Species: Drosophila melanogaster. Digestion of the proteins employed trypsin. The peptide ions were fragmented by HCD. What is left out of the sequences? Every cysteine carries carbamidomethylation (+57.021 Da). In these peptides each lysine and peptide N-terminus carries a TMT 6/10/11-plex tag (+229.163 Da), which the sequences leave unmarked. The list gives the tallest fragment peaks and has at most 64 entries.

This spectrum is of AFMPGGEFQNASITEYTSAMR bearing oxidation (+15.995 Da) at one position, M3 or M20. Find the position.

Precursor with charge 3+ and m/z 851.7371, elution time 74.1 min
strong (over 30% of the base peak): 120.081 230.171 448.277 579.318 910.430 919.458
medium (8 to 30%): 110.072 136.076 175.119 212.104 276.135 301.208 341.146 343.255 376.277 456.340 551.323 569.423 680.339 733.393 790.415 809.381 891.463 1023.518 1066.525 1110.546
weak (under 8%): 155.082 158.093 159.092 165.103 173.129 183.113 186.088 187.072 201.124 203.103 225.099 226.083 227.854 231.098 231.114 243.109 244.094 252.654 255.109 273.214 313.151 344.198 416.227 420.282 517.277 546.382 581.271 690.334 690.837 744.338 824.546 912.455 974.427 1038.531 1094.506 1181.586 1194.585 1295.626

Looking at b3 at 579.318, b6 at 790.415 and b7 at 919.458, the match is with M20, not with M3. Site = M20; peptide = AFMPGGEFQNASITEYTSAM(+15.99)R.

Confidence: very strong
Interpreted peaks: immonium F at 120.081, b3 at 579.318, b7 at 919.458, tag ion at 230.171, b2 at 448.277, y8-CH4SO at 910.430, y1 at 175.119, immonium Y at 136.076, y10-CH4SO at 1110.546, b6 at 790.415, y6-CH4SO at 680.339, y7-CH4SO at 809.381, internal PGGE at 341.146, b8 at 1066.525, b5 at 733.393, b1 at 301.208, a7 at 891.463, y9-CH4SO at 1023.518, internal FQ at 276.135, a3 at 551.323, internal PGG at 212.104, y8 at 974.427, y5-CH4SO at 517.277, y11-CH4SO at 1181.586, y1-NH3 at 158.093, internal SI at 201.124, internal SI-CO at 173.129, y12-CH4SO at 1295.626, internal GE at 187.072, internal GGE at 244.094, internal GGE-H2O at 226.083, internal NA at 186.088, internal PG at 155.082, a8 at 1038.531, a2 at 420.282, y4-CH4SO at 416.227, internal QN at 243.109, y6 at 744.338, a1 at 273.214, internal TE at 231.098, internal SI-H2O at 183.113, y5 at 581.271, b9 at 1194.585, internal TE-CO at 203.103